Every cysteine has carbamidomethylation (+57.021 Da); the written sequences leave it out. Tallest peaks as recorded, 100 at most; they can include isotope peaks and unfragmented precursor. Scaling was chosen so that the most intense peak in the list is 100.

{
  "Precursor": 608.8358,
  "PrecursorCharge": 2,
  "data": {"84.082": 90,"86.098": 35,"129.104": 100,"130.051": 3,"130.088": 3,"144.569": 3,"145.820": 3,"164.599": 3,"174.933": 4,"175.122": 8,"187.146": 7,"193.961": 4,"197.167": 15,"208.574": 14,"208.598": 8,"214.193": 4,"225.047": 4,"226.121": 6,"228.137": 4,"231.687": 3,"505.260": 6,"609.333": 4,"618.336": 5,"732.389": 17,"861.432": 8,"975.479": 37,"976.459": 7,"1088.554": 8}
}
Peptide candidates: no confident match

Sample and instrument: Sample: Borreliella burgdorferi. Experimental condition: strain: B31; time: stationary phase; method: Q Exactive.